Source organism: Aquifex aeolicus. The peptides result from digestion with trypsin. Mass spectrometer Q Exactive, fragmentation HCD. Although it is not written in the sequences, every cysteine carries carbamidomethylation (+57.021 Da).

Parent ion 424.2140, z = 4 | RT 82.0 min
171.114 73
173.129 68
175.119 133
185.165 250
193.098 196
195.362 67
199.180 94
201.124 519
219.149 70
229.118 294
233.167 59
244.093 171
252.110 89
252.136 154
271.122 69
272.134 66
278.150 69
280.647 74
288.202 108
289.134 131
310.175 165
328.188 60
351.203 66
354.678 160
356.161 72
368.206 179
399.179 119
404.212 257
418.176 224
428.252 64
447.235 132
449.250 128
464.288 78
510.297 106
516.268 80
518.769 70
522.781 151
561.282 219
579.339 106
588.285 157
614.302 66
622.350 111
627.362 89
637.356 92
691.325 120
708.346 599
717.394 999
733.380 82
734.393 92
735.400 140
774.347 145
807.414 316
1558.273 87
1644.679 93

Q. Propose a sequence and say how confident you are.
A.
* CKELGADLVFNHYK (very high, 99%)

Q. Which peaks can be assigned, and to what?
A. GAD internal = 244.093; b2-H2O = 271.122; b2 = 289.134; y2 = 310.175; DLV internal = 328.188; y5^2 = 354.678; FNH internal = 399.179; y6^2 = 404.212; b3 = 418.176; KELG internal = 428.252; y3 = 447.235; y4 = 561.282; b5 = 588.285; y5-NH3 = 691.325; y5 = 708.346; b7 = 774.347; y6 = 807.414

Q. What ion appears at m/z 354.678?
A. For m/z 354.678, the assignment is y5^2: the last 5 residues (FNHYK), charge 2+.

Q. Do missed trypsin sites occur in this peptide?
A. Yes; the enzyme missed 1, after K2.

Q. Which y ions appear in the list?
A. y2, y3, y4, y5 and y6.

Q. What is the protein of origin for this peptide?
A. Alcohol dehydrogenase (adh1, O67374), residues 208 to 221.